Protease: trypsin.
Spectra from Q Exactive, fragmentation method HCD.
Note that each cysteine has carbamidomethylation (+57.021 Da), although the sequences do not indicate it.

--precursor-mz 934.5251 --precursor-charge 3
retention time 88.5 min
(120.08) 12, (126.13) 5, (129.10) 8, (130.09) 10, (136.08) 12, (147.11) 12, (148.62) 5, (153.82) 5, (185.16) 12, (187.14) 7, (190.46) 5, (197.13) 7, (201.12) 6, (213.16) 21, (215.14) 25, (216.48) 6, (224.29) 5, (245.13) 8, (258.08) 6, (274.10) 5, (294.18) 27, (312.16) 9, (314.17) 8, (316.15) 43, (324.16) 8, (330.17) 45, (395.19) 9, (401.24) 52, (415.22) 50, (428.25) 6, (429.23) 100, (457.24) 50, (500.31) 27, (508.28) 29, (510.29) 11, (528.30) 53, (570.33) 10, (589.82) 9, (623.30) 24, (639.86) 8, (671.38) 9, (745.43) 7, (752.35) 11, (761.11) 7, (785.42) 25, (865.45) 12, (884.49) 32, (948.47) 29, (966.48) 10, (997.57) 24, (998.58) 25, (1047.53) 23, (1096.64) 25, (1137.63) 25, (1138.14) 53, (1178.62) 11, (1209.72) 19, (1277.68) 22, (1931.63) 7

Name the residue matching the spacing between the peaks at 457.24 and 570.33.
Between the peaks lies a gap of 113.09, matching leucine or isoleucine (L/I), for which the residue mass is 113.08.

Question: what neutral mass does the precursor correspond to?
2800.553 Da, found by subtracting 1.00728 from the m/z and multiplying the difference by 3.

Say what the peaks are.
147.11 → y1 +K
294.18 → y2 +F
457.24 → y3 +Y
570.33 → y4 +I
671.38 → y5 +T
785.42 → y6 +N
884.49 → y7 +V
997.57 → y8 +L
1096.64 → y9 +V
1209.72 → y10 +L
1137.63 → y20 2+
215.14 → b2 +IT
330.17 → b3 +D
429.23 → b4 +V
528.30 → b5 +V
129.10 → y1-H2O
130.09 → y1-NH3
197.13 → b2-H2O
312.16 → b3-H2O
510.29 → b5-H2O
187.14 → a2
401.24 → a4
500.31 → a5
185.16 → internal VL-CO
201.12 → internal TV
213.16 → internal VL
314.17 → internal DVV
316.15 → internal TDV
324.16 → internal PPE
395.19 → internal PPEA
415.22 → internal TDVV
428.25 → internal LVNT
508.28 → internal PPEAI
623.30 → internal PPEAID
120.08 → Imm-F
136.08 → Imm-Y
998.58 → y8 isotope

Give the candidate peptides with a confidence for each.
1) ITDVVPPEAIDELTVLVLVNTIYFK - almost certain

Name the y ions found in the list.
y1, y2, y3, y4, y5, y6, y7, y8, y9, y10 and y20.

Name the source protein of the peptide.
Serpin family C member 1 (SERPINC1, A0ABI7WBG2), residues 275 to 299.